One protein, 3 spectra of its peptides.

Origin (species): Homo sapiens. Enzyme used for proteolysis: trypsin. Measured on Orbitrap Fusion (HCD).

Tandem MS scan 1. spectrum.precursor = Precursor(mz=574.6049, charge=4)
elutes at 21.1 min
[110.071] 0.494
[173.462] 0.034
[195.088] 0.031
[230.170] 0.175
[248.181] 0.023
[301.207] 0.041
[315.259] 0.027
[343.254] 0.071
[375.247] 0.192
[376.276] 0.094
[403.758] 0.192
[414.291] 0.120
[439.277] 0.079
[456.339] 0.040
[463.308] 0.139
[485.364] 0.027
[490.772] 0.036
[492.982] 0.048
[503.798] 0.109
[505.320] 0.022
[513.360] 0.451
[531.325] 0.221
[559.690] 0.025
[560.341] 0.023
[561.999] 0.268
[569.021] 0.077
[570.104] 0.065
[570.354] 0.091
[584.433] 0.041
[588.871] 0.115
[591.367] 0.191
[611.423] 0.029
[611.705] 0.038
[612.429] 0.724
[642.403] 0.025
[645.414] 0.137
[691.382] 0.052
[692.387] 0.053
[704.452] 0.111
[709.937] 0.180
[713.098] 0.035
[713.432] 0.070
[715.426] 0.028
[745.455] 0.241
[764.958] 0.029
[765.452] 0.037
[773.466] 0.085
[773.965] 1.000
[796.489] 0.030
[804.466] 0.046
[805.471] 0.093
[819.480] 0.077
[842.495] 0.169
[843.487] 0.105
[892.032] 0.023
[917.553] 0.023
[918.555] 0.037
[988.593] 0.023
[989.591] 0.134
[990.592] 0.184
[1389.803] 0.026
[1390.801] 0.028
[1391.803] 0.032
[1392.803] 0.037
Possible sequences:
1. [+229.1629]-AIVVHGAELK[+229.1629]DIQSK[+229.1629] (0.99)
Fragment ions: 110.07 (imm H), 195.09 (HG internal), 230.17 (intact tag), 301.21 (b1), 375.25 (b5^2), 376.28 (y1), 403.76 (b6^2), 414.29 (b2), 439.28 (b7^2), 463.31 (y2), 485.36 (a3), 492.98 (b10^3), 503.80 (b8^2), 513.36 (b3), 531.33 (b11^3), 560.34 (b9^2), 562.00 (y11^3), 569.02 (b12^3), 570.10 (parent-H2O^4), 570.35 (parent-NH3^4), 584.43 (a4), 588.87 (y6^2), 591.37 (y3), 611.71 (b13^3), 612.43 (b4), 645.41 (y7^2), 704.45 (y4), 709.94 (y8^2), 745.46 (y9^2), 764.96 (y10-H2O^2), 765.45 (y10-NH3^2), 773.97 (y10^2), 796.49 (b11^2), 819.48 (y5), 842.50 (y11^2), 892.03 (y12^2), 989.59 (y14-NH3^2)

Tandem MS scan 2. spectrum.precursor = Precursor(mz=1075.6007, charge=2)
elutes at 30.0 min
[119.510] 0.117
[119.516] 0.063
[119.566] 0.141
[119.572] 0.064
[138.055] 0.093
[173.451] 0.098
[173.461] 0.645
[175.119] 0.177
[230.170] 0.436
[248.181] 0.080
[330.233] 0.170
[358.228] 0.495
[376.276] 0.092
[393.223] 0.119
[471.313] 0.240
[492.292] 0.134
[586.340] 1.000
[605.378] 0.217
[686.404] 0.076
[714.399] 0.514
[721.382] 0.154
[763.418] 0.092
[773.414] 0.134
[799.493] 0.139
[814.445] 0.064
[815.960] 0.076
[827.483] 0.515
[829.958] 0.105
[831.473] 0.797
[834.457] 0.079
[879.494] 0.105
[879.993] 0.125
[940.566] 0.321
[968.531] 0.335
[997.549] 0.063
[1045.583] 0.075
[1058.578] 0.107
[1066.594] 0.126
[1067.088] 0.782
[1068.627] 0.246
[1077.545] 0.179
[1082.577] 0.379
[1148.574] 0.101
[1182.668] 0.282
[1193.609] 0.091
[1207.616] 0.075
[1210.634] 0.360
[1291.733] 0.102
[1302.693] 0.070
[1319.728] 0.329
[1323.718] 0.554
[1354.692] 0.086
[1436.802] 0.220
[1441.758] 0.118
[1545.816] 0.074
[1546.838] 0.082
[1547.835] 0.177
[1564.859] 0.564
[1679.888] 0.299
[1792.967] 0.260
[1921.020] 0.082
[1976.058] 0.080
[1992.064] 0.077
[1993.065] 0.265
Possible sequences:
1. [+229.1629]-QLDQILQNHPEIVFAR (0.99)
Fragment ions: 175.12 (y1), 230.17 (intact tag), 330.23 (a1), 358.23 (b1), 393.22 (y3), 471.31 (b2), 492.29 (y4), 586.34 (b3), 605.38 (y5), 686.40 (a4), 714.40 (b4), 773.41 (b11^2), 799.49 (a5), 814.45 (y7-NH3), 827.48 (b5), 829.96 (b12^2), 831.47 (y7), 879.49 (b13^2), 879.99 (b13^2 13C), 940.57 (b6), 968.53 (y8), 1066.59 (parent-H2O^2), 1067.09 (parent-NH3^2), 1068.63 (b7), 1082.58 (y9), 1182.67 (b8), 1193.61 (y10-NH3), 1210.63 (y10), 1291.73 (a9), 1302.69 (b9-NH3), 1319.73 (b9), 1323.72 (y11), 1436.80 (y12), 1545.82 (b11), 1546.84 (y13-H2O), 1547.84 (y13-NH3), 1564.86 (y13), 1679.89 (y14), 1792.97 (y15)

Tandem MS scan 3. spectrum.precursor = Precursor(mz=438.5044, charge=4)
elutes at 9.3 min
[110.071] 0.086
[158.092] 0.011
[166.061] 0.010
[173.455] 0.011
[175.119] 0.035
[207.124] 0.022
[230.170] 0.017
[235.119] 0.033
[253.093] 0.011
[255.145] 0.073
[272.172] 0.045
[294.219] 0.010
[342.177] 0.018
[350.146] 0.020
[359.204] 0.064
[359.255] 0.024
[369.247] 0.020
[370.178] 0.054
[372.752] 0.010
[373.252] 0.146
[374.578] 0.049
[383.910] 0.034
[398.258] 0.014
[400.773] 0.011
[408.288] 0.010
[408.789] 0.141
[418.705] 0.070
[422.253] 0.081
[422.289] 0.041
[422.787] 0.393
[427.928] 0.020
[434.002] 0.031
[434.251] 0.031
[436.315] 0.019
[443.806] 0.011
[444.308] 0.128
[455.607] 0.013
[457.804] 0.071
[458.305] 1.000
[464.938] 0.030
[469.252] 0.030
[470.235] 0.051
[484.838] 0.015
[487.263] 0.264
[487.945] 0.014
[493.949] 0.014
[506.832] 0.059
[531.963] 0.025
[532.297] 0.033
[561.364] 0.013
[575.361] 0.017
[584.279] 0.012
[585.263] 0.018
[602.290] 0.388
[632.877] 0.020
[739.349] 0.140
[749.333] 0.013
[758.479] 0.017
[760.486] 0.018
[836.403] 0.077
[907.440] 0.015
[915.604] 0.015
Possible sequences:
1. [+229.1629]-K[+229.1629]GTVAPHDQSPR (0.99)
Fragment ions: 110.07 (imm H), 158.09 (y1-NH3), 175.12 (y1), 207.12 (PH-CO internal), 230.17 (intact tag), 235.12 (PH internal), 253.09 (HD internal), 255.15 (y2-NH3), 272.17 (y2), 294.22 (b1^2), 342.18 (y3-NH3), 350.15 (PHD internal), 359.20 (y3), 370.18 (y6^2), 373.25 (b3^2), 383.91 (b7^3), 418.71 (y7^2), 422.25 (b8^3), 422.79 (b4^2), 434.00 (parent-H2O^4), 434.25 (parent-NH3^4), 458.31 (b5^2), 464.94 (b9^3), 469.25 (y4-H2O), 470.24 (y4-NH3), 487.26 (y4), 493.95 (b10^3), 506.83 (b6^2), 575.36 (b7^2), 584.28 (y5-H2O), 585.26 (y5-NH3), 602.29 (y5), 632.88 (b8^2), 739.35 (y6), 836.40 (y7), 907.44 (y8), 915.60 (b5)

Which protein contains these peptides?
Sodium/potassium-transporting ATPase subunit alpha-4 (ATP1A4, Q13733).

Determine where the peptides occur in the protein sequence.
KGTVAPHDQSPR (7-18), AIVVHGAELKDIQSK (668-682), QLDQILQNHPEIVFAR (683-698).

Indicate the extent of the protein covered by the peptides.
43 of its 1029 residues (4%).